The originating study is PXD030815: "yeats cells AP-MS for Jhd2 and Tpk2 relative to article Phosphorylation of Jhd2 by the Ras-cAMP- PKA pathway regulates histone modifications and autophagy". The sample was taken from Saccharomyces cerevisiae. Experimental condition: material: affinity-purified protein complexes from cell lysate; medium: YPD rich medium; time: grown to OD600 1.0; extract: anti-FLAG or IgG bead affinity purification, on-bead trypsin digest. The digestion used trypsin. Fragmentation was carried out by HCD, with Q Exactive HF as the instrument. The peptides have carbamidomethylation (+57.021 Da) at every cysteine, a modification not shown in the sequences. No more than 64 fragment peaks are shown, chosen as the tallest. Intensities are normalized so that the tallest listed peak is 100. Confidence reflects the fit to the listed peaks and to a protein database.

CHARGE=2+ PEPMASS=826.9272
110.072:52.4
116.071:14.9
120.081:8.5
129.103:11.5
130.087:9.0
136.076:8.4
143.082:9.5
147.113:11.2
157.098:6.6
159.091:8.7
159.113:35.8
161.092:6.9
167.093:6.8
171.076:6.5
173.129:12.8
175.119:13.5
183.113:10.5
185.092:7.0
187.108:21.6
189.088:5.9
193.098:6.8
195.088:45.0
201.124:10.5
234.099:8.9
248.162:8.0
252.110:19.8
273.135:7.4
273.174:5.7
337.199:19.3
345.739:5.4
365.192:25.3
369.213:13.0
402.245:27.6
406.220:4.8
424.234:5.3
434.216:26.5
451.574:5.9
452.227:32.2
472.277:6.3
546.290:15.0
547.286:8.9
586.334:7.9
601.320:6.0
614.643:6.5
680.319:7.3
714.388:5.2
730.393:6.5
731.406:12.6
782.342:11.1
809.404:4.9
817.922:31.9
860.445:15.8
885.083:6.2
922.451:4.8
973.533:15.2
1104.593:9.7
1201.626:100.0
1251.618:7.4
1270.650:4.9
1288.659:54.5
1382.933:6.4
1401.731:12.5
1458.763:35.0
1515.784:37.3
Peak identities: y1 = 175.119 | y3 = 402.245 | y6 = 731.406 | y7 = 860.445 | y8 = 973.533 | y10 = 1201.626 | y10^2+ = 601.320 | y11 = 1288.659 | y12 = 1401.731 | y13 = 1458.763 | y14 = 1515.784 | b2 = 195.088 | b3 = 252.110 | b4 = 365.192 | b5 = 452.227 | b7 = 680.319 | b9 = 922.451 | b12 = 1251.618 | y11-H2O = 1270.650 | b3-H2O = 234.099 | b5-H2O = 434.216 | a2 = 167.093 | a4 = 337.199 | a5 = 424.234 | precursor-H2O^2+ = 817.922 | internal SP-CO = 157.098 | internal LS-CO = 173.129 | internal LS-H2O = 183.113 | internal SP = 185.092 | internal LS = 201.124 | imm H = 110.072
Top hit: HGGLSPMIETIDQVR (prob. 99%)
Molecular formula: C70H117N21O23S | Calculated monoisotopic mass: 1651.8352 Da | Precursor neutral mass: 1651.840 Da | Termini: one end was not made by the enzyme | Order taken from the database: P6-M7, T10-D12, Q13-V14